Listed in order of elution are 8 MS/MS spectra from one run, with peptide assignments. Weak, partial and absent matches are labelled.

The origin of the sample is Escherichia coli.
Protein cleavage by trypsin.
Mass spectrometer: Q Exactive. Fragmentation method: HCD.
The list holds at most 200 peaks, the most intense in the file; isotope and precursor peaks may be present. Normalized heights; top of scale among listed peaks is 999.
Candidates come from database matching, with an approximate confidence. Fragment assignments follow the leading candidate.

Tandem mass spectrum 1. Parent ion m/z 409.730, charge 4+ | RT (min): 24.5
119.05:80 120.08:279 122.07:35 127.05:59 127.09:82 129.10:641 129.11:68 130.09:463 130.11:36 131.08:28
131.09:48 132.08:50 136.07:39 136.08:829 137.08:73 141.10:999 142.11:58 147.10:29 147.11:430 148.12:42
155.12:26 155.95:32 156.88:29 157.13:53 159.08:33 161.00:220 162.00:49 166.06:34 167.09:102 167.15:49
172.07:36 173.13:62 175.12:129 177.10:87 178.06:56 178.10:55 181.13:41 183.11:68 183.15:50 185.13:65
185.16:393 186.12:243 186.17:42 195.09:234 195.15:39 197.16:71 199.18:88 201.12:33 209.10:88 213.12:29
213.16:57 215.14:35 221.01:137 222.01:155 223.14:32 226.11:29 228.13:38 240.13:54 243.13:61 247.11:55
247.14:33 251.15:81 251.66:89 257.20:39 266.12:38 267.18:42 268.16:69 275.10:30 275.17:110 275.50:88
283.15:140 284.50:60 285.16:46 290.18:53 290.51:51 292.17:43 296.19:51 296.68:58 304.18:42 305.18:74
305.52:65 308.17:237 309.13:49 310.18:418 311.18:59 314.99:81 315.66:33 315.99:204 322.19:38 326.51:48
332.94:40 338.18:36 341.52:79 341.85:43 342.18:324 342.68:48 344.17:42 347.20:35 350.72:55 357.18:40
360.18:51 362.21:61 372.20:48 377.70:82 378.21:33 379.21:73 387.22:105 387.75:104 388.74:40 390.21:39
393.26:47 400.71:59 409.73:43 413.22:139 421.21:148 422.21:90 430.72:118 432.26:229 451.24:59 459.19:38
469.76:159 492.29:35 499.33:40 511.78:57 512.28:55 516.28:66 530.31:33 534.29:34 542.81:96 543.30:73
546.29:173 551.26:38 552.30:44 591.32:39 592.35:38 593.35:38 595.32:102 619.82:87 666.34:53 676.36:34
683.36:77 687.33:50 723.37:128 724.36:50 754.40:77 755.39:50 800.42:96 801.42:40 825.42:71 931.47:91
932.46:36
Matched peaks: y1 147.11 | y2 310.18 | y4 552.30 | y5 666.34 | y6 723.37 | y7^2 430.72 | y8 931.47 | y10^2 591.32 | y11^2 619.82 | y12^2 676.36 | y12^3 451.24 | b1 186.12 | b5 592.35 | b5^2 296.68 | b7^2 388.74 | b8^3 305.18 | b10^2 542.81 | b10^3 362.21 | y1-18 129.10 | y1-17 130.09 | y2-18 292.17 | y3-18 421.21 | y4-18 534.29 | b2-18 267.18 | b2-17 268.16 | a2 257.20 | prec^4 409.73 | GNL internal 285.16 | IGH internal 308.17 | HGN internal 309.13 | HLA internal 322.19 | NLE internal 357.18 | GHLA internal 379.21 | HGNL internal 422.21 | immonium Y 136.08 | y1-18 M+1 130.11 | y1-17 M+1 131.09 | immonium Y M+1 137.08 | y1 M+1 148.12 | b8^3 M+1 305.52 | y2 M+1 311.18
Top candidate: (+57.02)-KVIGHLAHGNLEYK, 65%; else K(+57.02)VIGHLAHGNLEYK, 10%

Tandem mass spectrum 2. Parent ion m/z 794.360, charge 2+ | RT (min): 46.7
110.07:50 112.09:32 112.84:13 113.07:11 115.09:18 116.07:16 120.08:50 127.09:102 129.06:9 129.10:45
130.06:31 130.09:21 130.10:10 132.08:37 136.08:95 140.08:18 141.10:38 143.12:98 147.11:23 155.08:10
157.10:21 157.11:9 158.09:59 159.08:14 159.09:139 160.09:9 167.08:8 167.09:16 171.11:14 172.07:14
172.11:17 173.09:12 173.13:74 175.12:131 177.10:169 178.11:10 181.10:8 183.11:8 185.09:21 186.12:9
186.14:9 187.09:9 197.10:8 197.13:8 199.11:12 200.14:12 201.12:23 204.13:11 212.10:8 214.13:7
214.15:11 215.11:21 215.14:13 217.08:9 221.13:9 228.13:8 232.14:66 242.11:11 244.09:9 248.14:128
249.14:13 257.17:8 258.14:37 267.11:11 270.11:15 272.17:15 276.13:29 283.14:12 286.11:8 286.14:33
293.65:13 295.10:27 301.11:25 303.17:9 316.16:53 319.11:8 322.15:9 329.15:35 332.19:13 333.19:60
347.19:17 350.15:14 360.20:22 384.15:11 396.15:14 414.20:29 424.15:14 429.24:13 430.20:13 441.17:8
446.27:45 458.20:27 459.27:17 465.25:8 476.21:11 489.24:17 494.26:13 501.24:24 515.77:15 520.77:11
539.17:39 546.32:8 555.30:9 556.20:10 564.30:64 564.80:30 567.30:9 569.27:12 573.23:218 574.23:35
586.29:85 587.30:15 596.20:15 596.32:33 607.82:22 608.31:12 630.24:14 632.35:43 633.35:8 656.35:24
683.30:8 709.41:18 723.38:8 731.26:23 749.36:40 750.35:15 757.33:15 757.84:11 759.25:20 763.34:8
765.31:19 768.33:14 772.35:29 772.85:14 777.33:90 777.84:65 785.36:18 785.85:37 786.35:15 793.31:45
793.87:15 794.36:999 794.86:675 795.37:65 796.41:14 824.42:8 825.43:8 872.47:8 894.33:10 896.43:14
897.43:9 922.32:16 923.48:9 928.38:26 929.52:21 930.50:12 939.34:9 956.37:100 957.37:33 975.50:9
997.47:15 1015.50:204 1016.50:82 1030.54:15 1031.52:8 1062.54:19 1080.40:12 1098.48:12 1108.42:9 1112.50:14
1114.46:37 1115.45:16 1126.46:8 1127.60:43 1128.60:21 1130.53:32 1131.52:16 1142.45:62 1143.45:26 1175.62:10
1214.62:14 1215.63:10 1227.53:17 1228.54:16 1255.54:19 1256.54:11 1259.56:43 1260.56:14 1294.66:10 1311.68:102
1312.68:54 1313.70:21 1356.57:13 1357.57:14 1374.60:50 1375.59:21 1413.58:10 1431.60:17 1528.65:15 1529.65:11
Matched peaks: y1 175.12 | y2 232.14 | y3 333.19 | y4 446.27 | y5 632.35 | y8 1015.50 | y9 1130.53 | y10 1259.56 | y11 1374.60 | b1 214.13 | b2 329.15 | b3 458.20 | b4 573.23 | b5 630.24 | b7 956.37 | b8 1142.45 | b9 1255.54 | b10 1356.57 | y1-18 157.11 | y1-17 158.09 | y2-17 215.11 | y3-17 316.16 | y4-17 429.24 | y9-18 1112.50 | y11-17 1357.57 | b3-17 441.17 | b4-17 556.20 | b7-17 939.34 | a1 186.14 | a3 430.20 | a7 928.38 | a8 1114.46 | prec-18^2 785.36 | prec-17^2 785.85 | prec^2 794.36 | immonium R-17 112.09 | immonium Y 136.08 | immonium W 159.09 | immonium W M+1 160.09 | b4 M+1 574.23 | prec^2 M+1 794.86 | prec^2 M+2 795.37 | b7 M+1 957.37 | y8 M+1 1016.50 | a8 M+1 1115.45 | y9 M+1 1131.52 | b9 M+1 1256.54 | y10 M+1 1260.56
Top candidate: (+57.02)-RDEDGYYWITGR, 75%

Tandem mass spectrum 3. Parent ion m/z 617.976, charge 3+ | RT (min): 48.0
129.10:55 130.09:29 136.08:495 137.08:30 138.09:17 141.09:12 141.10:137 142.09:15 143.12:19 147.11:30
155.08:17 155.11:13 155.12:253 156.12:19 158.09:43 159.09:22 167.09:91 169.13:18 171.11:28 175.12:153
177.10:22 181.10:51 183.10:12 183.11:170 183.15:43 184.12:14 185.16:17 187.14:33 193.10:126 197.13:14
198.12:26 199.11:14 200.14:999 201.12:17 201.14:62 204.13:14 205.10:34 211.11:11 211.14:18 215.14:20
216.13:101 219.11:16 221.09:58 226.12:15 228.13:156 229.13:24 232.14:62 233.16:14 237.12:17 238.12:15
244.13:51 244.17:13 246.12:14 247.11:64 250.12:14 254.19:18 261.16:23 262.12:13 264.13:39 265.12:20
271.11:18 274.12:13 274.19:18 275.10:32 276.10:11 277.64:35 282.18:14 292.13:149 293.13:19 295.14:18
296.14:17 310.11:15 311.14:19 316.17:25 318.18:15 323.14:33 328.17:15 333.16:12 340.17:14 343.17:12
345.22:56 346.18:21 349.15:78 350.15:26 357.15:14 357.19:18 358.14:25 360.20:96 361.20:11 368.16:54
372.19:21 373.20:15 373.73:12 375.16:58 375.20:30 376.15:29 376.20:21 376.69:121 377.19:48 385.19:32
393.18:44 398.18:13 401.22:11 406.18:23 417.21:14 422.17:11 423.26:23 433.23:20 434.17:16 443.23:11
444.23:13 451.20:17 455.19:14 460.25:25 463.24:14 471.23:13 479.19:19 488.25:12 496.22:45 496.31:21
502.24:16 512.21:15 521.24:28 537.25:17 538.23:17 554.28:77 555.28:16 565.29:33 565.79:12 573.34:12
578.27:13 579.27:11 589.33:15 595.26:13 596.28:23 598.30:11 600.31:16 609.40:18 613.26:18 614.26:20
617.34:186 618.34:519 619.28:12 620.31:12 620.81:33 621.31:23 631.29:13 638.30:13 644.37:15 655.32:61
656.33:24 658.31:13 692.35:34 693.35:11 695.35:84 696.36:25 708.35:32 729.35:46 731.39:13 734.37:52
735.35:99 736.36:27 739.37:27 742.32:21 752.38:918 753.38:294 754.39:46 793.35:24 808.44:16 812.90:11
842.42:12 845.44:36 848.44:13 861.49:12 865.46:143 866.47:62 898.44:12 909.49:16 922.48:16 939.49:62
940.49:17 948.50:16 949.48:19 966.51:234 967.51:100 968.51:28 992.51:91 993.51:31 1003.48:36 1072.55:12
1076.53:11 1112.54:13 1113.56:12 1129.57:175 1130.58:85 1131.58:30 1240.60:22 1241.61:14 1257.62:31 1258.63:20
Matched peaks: y1 175.12 | y2 232.14 | y3 360.20 | y4 554.28 | y4^2 277.64 | y5 655.32 | y5^2 328.17 | y6 752.38 | y6^2 376.69 | y7 865.46 | y7^2 433.23 | y8 966.51 | y9 1129.57 | y9^2 565.29 | y10 1257.62 | y12^2 739.37 | y13^2 812.90 | b2 228.13 | b3 375.20 | y1-17 158.09 | y3-17 343.17 | y4-17 537.25 | y5-17 638.30 | y6-18 734.37 | y6-17 735.35 | y7-17 848.44 | y8-18 948.50 | y8-17 949.48 | y9-17 1112.54 | y10-17 1240.60 | y10-18^2 620.31 | y10-17^2 620.81 | b2-17 211.11 | b3-18 357.19 | a2 200.14 | PT-28 internal 171.11 | FG-28 internal 177.10 | PT-18 internal 181.10 | IP-28 internal 183.15 | TI-28 internal 187.14 | GY-28 internal 193.10 | TI-18 internal 197.13 | PT internal 199.11 | FG internal 205.10 | IP internal 211.14 | TI internal 215.14 | GY internal 221.09 | IF-28 internal 233.16 | YT-28 internal 237.12 | YT-18 internal 247.11 | IF internal 261.16 | YQ-28 internal 264.13 | YT internal 265.12 | YQ internal 292.13 | TH(+57.02) internal 296.14 | IFG internal 318.18 | H(+57.02)Q internal 323.14 | GYQ internal 349.15 | FGY internal 368.16 | QYT internal 393.18 | YQY internal 455.19 | FGYQ internal 496.22 | GYQY internal 512.21 | PTH(+57.02)Q internal 521.24 | PTH(+57.02)QG internal 578.27 | immonium Y 136.08 | immonium Y M+1 137.08 | a2 M+1 201.14 | YQ internal M+1 293.13 | GYQ internal M+1 350.15 | y3 M+1 361.20 | y6^2 M+1 377.19 | y4 M+1 555.28 | y9^2 M+1 565.79 | y5 M+1 656.33 | y6-17 M+1 736.36 | y6 M+1 753.38 | y6 M+2 754.39 | y7 M+1 866.47 | y8 M+1 967.51 | y8 M+2 968.51 | y9 M+1 1130.58 | y9 M+2 1131.58 | y10-17 M+1 1241.61 | y10 M+1 1258.63
Top candidate: NIFGYQYTIPTH(+57.02)QGR, 90%

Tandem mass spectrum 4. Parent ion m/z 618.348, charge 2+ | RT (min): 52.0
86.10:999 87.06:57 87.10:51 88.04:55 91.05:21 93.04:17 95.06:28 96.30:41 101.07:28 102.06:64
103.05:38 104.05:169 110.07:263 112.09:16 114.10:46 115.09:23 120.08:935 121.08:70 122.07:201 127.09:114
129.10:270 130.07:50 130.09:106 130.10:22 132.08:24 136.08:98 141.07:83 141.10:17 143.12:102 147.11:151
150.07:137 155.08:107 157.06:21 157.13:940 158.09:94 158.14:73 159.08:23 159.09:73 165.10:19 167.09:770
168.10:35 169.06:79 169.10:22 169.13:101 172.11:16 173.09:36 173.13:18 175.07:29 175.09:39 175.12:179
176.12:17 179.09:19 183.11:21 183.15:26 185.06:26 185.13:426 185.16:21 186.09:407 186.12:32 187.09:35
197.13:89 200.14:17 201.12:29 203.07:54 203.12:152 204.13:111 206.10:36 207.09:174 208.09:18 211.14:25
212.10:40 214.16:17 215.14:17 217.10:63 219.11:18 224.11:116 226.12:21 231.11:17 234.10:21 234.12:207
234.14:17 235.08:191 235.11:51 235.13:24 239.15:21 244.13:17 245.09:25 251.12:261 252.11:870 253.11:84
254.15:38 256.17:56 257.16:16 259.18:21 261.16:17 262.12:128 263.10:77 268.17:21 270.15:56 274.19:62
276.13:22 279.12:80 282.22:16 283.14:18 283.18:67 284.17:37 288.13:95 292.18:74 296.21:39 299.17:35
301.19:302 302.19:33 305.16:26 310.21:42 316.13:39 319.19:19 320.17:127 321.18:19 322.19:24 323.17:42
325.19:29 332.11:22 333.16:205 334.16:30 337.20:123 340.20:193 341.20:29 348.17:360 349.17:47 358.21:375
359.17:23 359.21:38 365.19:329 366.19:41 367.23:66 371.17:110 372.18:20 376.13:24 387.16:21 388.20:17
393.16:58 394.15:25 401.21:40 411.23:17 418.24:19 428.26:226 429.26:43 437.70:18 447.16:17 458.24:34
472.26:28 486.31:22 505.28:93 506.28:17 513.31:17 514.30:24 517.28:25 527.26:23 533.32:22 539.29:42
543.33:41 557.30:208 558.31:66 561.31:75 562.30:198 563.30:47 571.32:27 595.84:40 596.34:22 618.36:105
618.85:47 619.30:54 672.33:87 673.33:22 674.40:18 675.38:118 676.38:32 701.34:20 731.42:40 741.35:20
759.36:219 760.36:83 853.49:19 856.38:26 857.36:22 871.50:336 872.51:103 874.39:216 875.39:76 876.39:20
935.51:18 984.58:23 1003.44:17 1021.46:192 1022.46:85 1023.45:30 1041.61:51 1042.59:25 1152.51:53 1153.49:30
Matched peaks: y1 147.11 | y2 204.13 | y3 301.19 | y4 358.21 | y5 505.28 | y6 562.30 | y7 675.38 | y9 871.50 | y10 984.58 | y11 1041.61 | b2 252.11 | b3 365.19 | b5 561.31 | b6 674.40 | b7 731.42 | b9 935.51 | y1-18 129.10 | y1-17 130.09 | y2-18 186.12 | y3-18 283.18 | y4-18 340.20 | b2-18 234.10 | a1 167.09 | a2 224.11 | a3 337.20 | a5 533.32 | GP-28 internal 127.09 | GP internal 155.08 | PV-28 internal 169.13 | IP-28 internal 183.15 | PV internal 197.13 | IP internal 211.14 | GPG internal 212.10 | GFG internal 262.12 | GIP internal 268.17 | IPV internal 310.21 | GFGP internal 359.17 | GIPV internal 367.23 | PVIGF internal 514.30 | PVIGFG internal 571.32 | immonium L/I 86.10 | immonium H 110.07 | immonium F 120.08 | immonium L/I M+1 87.10 | immonium F M+1 121.08 | a1 M+1 168.10 | b2 M+1 253.11 | y3 M+1 302.19 | y4-18 M+1 341.20 | y4 M+1 359.21 | b3 M+1 366.19 | y5 M+1 506.28 | y6 M+1 563.30 | y7 M+1 676.38 | y9 M+1 872.51
Top candidate: (+57.02)-HGIPVIGFGPGK, 45%; else H(+57.02)GIPVIGFGPGK, 40%

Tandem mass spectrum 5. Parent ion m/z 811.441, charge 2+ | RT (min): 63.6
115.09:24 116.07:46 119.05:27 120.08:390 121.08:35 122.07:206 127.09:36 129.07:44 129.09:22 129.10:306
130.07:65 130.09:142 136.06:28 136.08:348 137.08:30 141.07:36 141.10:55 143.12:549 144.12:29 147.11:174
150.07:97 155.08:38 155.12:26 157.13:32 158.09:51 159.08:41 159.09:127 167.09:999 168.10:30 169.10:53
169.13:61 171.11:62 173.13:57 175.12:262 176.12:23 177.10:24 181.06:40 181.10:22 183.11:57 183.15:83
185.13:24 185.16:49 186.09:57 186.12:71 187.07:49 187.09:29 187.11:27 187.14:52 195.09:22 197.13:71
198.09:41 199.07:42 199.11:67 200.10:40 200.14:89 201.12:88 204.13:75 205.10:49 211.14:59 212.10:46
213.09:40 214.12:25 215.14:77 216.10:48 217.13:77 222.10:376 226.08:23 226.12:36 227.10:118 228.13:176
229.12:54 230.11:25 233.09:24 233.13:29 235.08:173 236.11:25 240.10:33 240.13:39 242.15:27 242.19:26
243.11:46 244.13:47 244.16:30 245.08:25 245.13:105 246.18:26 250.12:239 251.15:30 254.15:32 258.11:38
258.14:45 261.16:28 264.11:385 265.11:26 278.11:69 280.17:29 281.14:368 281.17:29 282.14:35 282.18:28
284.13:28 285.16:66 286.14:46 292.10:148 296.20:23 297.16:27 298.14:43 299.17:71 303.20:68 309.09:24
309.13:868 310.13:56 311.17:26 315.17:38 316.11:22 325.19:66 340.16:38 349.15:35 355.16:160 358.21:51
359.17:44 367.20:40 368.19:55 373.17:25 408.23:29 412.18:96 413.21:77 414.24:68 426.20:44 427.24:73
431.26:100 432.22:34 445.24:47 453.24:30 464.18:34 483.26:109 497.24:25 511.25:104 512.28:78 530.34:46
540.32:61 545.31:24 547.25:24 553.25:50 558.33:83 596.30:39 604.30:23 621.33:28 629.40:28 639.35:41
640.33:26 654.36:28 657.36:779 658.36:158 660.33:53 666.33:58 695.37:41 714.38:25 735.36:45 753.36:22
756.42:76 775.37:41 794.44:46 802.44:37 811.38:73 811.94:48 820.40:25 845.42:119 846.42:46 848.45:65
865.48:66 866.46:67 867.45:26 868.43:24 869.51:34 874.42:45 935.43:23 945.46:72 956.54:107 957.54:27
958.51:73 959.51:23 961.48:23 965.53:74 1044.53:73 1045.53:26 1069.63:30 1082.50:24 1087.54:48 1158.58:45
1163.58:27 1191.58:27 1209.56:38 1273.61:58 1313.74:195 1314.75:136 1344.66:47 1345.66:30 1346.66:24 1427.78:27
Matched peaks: y1 147.11 | y2 246.18 | y3 303.20 | y4 431.26 | y6 657.36 | y7 756.42 | y8 869.51 | y9 956.54 | y10 1069.63 | y12 1313.74 | y13 1427.78 | b2 309.13 | b4 553.25 | b5 666.33 | b6 753.36 | b7 866.46 | b8 965.53 | b8^2 483.26 | b10^2 596.30 | b11^2 660.33 | y1-18 129.10 | y1-17 130.09 | y4-17 414.24 | y6-18 639.35 | y6-17 640.33 | b2-17 292.10 | b6-18 735.36 | b7-18 848.45 | a1 167.09 | a2 281.14 | prec-18^2 802.44 | QG-28 internal 158.09 | VP-28 internal 169.13 | LS-28 internal 173.13 | LS-18 internal 183.11 | QG internal 186.09 | VP internal 197.13 | PE-28 internal 199.11 | LS internal 201.12 | NP internal 212.10 | PF-28 internal 217.13 | PE internal 227.10 | EQ-28 internal 230.11 | EQ-18 internal 240.10 | PF internal 245.13 | EQ internal 258.11 | QGV internal 285.16 | PEQ internal 355.16 | PFL internal 358.21 | NPF internal 359.17 | PEQG internal 412.18 | PFLS internal 445.24 | PEQGV internal 511.25 | PFLSL internal 558.33 | immonium F 120.08 | immonium F M+1 121.08 | a1 M+1 168.10 | a2 M+1 282.14 | b2 M+1 310.13 | y6 M+1 658.36 | b7 M+1 867.45 | y9 M+1 957.54 | y12 M+1 1314.75
Top candidate: H(+57.02)NPFLSLVPEQGVK, 50%; else (+57.02)-HNPFLSLVPEQGVK, 15%

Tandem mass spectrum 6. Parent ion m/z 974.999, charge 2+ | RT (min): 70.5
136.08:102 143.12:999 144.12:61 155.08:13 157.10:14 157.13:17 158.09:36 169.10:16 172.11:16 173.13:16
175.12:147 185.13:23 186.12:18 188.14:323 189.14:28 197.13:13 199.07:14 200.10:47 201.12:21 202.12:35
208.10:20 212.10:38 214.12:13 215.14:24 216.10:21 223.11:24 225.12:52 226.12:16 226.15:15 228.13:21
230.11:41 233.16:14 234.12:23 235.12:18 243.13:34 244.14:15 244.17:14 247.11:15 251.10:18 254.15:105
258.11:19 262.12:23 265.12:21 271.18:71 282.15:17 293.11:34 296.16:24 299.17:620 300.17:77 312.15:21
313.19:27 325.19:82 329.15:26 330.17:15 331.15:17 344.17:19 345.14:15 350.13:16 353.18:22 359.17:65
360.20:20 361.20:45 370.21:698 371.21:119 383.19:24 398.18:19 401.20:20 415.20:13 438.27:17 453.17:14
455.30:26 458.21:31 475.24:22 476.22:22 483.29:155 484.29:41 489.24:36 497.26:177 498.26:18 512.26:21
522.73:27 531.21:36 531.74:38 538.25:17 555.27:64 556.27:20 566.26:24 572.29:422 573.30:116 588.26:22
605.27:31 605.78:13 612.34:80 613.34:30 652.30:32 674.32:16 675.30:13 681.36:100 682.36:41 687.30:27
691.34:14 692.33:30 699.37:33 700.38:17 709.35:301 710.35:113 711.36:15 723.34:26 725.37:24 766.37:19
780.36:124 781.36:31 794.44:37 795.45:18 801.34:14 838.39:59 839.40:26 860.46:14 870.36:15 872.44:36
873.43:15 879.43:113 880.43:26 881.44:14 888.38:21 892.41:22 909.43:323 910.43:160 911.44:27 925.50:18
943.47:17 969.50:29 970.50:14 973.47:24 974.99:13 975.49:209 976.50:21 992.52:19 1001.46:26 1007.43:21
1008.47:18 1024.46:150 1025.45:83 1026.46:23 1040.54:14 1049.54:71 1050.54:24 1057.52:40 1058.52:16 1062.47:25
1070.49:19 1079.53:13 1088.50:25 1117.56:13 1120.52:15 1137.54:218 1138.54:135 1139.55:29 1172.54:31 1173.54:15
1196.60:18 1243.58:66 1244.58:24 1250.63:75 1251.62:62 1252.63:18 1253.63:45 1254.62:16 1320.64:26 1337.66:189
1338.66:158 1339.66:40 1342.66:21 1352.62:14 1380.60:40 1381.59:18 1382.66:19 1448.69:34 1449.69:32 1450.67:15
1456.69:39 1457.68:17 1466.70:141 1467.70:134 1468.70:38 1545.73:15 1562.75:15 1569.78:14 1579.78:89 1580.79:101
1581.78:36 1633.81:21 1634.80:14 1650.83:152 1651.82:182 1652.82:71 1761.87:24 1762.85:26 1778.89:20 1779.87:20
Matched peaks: y1 175.12 | y2 361.20 | y3 475.24 | y4 572.29 | y5 709.35 | y6 838.39 | y7 909.43 | y8 1024.46 | y9 1137.54 | y10 1250.63 | y11 1337.66 | y12 1466.70 | y13 1579.78 | y14 1650.83 | y15 1778.89 | b2 299.17 | b3 370.21 | b4 483.29 | b6 699.37 | y1-17 158.09 | y2-17 344.17 | y3-17 458.21 | y4-17 555.27 | y5-17 692.33 | y7-17 892.41 | y8-17 1007.43 | y9-17 1120.52 | y11-17 1320.64 | y12-18 1448.69 | y13-17 1562.75 | y15-17 1761.87 | b2-17 282.15 | b3-17 353.18 | b6-18 681.36 | b7-18 794.44 | b15-17^2 879.43 | a1 143.12 | a2 271.18 | a4 455.30 | prec^2 974.99 | AL-28 internal 157.13 | QA-28 internal 172.11 | SI-28 internal 173.13 | AL internal 185.13 | QA internal 200.10 | SI internal 201.12 | PN internal 212.10 | LE-28 internal 215.14 | LE-18 internal 225.12 | HP internal 235.12 | LE internal 243.13 | LES-18 internal 312.15 | QAL internal 313.19 | LES internal 330.17 | PNW internal 398.18 | ALES internal 401.20 | DAEH internal 453.17 | a1 M+1 144.12 | b2 M+1 300.17 | b3 M+1 371.21 | b4 M+1 484.29 | y4-17 M+1 556.27 | y4 M+1 573.30 | b6-18 M+1 682.36 | b6 M+1 700.38 | y5 M+1 710.35 | y5 M+2 711.36 | b7-18 M+1 795.45 | y6 M+1 839.40 | y7 M+1 910.43 | y7 M+2 911.44 | y9 M+1 1138.54 | y9 M+2 1139.55 | y10 M+1 1251.62 | y10 M+2 1252.63 | y11 M+1 1338.66 | y11 M+2 1339.66 | y12-18 M+1 1449.69 | y12 M+1 1467.70 | y12 M+2 1468.70 | y13 M+1 1580.79 | y13 M+2 1581.78 | y14 M+1 1651.82 | y14 M+2 1652.82
Top candidate: (+57.02)-IQALESILDAEHPNWR, 90%

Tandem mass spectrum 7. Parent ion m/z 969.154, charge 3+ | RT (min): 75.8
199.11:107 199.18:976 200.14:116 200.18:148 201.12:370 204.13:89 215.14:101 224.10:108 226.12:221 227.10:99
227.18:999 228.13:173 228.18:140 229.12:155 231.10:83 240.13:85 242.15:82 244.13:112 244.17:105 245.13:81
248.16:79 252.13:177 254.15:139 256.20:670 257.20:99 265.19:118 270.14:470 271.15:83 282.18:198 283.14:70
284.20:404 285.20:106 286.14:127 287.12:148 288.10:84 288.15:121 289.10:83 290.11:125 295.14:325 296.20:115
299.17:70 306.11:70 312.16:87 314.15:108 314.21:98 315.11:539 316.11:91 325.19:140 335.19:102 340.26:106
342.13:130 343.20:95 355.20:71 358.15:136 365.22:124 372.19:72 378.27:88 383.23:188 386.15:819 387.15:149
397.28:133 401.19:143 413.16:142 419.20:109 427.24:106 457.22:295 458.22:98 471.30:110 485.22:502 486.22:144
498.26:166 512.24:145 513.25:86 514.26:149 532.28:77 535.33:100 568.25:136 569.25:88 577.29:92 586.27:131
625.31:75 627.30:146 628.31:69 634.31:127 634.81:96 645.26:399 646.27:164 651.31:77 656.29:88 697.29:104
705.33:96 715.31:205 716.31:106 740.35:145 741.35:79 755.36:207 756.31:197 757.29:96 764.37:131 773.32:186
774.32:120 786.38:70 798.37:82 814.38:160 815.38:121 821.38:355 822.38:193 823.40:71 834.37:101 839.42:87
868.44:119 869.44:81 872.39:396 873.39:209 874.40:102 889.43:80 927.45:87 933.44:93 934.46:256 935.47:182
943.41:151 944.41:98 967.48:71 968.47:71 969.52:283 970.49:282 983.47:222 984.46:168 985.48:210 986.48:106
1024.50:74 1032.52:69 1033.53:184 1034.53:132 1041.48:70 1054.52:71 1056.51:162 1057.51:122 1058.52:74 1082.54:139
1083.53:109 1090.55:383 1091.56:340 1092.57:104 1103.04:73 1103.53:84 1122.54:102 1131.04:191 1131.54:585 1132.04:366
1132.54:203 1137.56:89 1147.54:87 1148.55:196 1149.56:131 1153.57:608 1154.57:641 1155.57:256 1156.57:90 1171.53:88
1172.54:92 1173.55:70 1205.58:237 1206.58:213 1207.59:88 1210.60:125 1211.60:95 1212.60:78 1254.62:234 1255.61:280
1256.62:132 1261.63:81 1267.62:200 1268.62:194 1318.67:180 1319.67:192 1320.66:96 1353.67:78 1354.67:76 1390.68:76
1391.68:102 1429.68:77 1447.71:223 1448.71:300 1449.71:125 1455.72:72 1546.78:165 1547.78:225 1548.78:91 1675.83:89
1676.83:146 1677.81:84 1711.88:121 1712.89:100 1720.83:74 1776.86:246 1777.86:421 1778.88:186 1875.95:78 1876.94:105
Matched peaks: y2 248.16 | y3 335.19 | y4 498.26 | y5 627.30 | y5^2 314.15 | y6 821.38 | y7 934.46 | y8 1033.53 | y9 1090.55 | y10 1205.58 | y11 1318.67 | y12 1447.71 | y13 1546.78 | y14 1675.83 | y15 1776.86 | y16 1875.95 | y20^2 1131.04 | b2 227.18 | b3 340.26 | y12-18 1429.68 | y20-17^2 1122.54 | a2 199.18 | LSS-18 internal 270.14 | IDG internal 286.14 | SSM-18 internal 288.10 | LSS internal 288.15 | GC(+57.02)A internal 289.10 | LLS-18 internal 296.20 | SSM internal 306.11 | LLS internal 314.21 | PGC(+57.02) internal 315.11 | PGC(+57.02)A internal 386.15 | LSSM internal 419.20 | PGC(+57.02)AV internal 485.22 | PGC(+57.02)AVT internal 586.27 | a2 M+1 200.18 | b2 M+1 228.18 | LSS-18 internal M+1 271.15 | PGC(+57.02) internal M+1 316.11 | PGC(+57.02)A internal M+1 387.15 | PGC(+57.02)AV internal M+1 486.22 | y6 M+1 822.38 | y7 M+1 935.47 | y8 M+1 1034.53 | y9 M+1 1091.56 | y9 M+2 1092.57 | y10 M+1 1206.58 | y11 M+1 1319.67 | y11 M+2 1320.66 | y12 M+1 1448.71 | y12 M+2 1449.71 | y13 M+1 1547.78 | y13 M+2 1548.78 | y14 M+1 1676.83 | y15 M+1 1777.86 | y15 M+2 1778.88 | y16 M+1 1876.94
Top candidate: ILLSSMPGC(+57.02)AVTEVEIDGVLH(+57.02)EYSTK, 75%

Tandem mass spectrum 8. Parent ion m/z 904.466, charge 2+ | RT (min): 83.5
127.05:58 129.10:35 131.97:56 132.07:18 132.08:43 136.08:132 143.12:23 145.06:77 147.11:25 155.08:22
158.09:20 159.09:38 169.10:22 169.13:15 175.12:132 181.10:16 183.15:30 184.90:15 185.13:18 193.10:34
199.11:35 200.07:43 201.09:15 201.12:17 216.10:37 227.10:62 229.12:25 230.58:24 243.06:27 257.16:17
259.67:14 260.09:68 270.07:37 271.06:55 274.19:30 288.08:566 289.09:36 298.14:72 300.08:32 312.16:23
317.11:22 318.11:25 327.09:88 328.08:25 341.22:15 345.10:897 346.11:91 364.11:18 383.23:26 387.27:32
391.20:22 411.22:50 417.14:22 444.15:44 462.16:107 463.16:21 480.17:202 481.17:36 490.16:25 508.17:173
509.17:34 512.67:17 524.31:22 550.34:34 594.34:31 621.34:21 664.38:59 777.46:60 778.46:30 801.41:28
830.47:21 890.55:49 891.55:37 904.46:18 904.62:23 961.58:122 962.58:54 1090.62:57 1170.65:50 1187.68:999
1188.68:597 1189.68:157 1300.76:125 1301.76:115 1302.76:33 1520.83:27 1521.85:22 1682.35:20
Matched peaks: y1 175.12 | y2 274.19 | y3 387.27 | y4 550.34 | y5 664.38 | y6 777.46 | y7 890.55 | y8 961.58 | y9 1090.62 | y10 1187.68 | y10^2 594.34 | y11 1300.76 | b2 288.08 | b3 345.10 | b4 508.17 | y1-17 158.09 | y2-17 257.16 | y10-17 1170.65 | b2-18 270.07 | b3-18 327.09 | b4-18 490.16 | a1 145.06 | a2 260.09 | a3 317.11 | a4 480.17 | prec^2 904.46 | AL internal 185.13 | PE-28 internal 199.11 | PE internal 227.10 | PEA internal 298.14 | LLN internal 341.22 | LNY internal 391.20 | LPEA internal 411.22 | PEALL internal 524.31 | immonium Y 136.08 | b2 M+1 289.09 | b3 M+1 346.11 | a4 M+1 481.17 | b4 M+1 509.17 | y6 M+1 778.46 | y7 M+1 891.55 | y8 M+1 962.58 | y10 M+1 1188.68 | y10 M+2 1189.68 | y11 M+1 1301.76 | y11 M+2 1302.76
Top candidate: (+57.02)-DDGYLPEALLNYLVR, 65%; else DD(+57.02)GYLPEALLNYLVR, 5%